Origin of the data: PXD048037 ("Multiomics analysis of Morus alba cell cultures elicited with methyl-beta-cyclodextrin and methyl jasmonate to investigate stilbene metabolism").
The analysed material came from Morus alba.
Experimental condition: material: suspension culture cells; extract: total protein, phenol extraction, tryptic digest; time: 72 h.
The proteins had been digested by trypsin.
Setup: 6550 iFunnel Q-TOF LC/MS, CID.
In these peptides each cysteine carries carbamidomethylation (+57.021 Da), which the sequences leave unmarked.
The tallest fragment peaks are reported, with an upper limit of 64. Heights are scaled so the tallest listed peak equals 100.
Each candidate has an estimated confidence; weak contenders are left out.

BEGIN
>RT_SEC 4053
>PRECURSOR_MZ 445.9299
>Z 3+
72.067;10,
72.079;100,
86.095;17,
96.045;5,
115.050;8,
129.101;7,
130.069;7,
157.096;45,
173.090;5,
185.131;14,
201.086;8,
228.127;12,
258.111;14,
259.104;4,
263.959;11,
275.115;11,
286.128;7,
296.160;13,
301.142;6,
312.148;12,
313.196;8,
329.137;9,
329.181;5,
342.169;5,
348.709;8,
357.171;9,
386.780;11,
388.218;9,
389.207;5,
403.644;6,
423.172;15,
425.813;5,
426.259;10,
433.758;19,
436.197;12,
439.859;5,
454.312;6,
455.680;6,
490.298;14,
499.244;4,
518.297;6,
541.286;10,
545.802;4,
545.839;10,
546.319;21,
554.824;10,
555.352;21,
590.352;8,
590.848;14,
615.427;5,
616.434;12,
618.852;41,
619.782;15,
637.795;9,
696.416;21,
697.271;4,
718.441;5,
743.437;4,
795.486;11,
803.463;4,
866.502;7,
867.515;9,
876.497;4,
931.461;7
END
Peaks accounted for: y5++ 313.196; y6 696.416; y6++ 348.709; y7 795.486; y8 866.502; y8++ 433.758; y9++ 490.298; y10++ 554.824; y11++ 590.352; y12++ 618.852; b2 157.096; b4 357.171; b6 541.286; y10-NH3++ 546.319; a2 129.101; a4 329.181; internal-AE-CO 173.090; internal-AE 201.086; immonium V 72.079; immonium L/I 86.095
Best candidate: VGAEIAVALSHLR
Confidence in the match: near certain
Also possible: n/a
Modified residues: none | Calculated mass: 1334.7670 Da | Precursor error: +0.6 ppm | Cleavages seen: 8 of 12 | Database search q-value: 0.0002 | From protein: Pseudouridine-5'-phosphate glycosidase (L484_001392, W9SEU4) | Protein positions: 315-327 | Measured neutral mass: 1334.768 Da